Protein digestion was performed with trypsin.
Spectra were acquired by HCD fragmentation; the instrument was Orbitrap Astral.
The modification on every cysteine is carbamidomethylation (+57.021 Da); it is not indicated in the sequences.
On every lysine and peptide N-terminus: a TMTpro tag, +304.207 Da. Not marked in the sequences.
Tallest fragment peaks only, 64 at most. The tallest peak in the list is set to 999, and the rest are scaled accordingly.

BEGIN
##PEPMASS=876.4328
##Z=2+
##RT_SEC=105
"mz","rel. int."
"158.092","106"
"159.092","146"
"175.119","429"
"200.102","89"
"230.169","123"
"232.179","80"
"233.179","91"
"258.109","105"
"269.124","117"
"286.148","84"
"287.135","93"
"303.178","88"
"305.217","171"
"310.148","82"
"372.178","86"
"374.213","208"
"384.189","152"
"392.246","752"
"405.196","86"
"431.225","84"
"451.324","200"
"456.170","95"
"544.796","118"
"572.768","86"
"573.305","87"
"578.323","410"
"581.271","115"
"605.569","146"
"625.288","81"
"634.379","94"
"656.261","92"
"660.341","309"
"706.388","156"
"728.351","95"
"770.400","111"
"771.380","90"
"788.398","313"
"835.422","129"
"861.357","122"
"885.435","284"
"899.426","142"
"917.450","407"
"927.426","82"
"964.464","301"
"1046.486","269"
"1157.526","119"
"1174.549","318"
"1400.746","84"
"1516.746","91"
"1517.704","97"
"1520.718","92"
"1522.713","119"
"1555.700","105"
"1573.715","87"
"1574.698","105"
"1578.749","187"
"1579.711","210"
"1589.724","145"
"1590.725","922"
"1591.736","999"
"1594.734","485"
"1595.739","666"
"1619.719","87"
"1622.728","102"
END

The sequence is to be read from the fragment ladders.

The precursor at m/z 876.4328 with charge 2+ has a neutral mass of 1750.851 Da.

y ladder, read from the C-terminal end, beginning with water plus a proton (19.018):
y1 175.119: +156.101 = R
y2 303.178: +128.059 = Q
y3 374.213: +71.035 = A
y5 573.305: +199.092 = a mass that would fit A + Q
y6 660.341: +87.036 = S
y7 788.398: +128.057 = Q
y8 917.450: +129.052 = E
y9 1046.486: +129.036 = E
y10 1174.549: +128.063 = Q
What is left from the last y ion to MH+: 577.31 = a mass that would fit C(+57.02) + L/I, or S + W, after taking off the terminal +304.21

b series | from N-terminus | start H+ (1.007):
b1 392.246: +391.239 = S with the terminal +304.21
b2 578.323: +186.077 = W
b3 706.388: +128.065 = Q
b4 835.422: +129.034 = E
b5 964.464: +129.042 = E

Result: SWQEEQS[199.092 Da]AQR, incomplete where a mass is shown.

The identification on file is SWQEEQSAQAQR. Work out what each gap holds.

199.092 Da is AQ, whose residues add up to 199.096.
Total: 1750.856 Da calculated, 1750.851 Da from the precursor.

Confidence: 99%
Fragment assignments: y1-17 = 158.092, imm W = 159.092, y1 = 175.119, internal QSA-18 = 269.124, y2-17 = 286.148, internal QSA = 287.135, y2 = 303.178, y3 = 374.213, b1 = 392.246, y5 = 573.305, b2 = 578.323, y6 = 660.341, b3 = 706.388, y7-18 = 770.400, y7-17 = 771.380, y7 = 788.398, b4 = 835.422, y8-18 = 899.426, y8 = 917.450, b5 = 964.464, y9 = 1046.486, y10-17 = 1157.526, y10 = 1174.549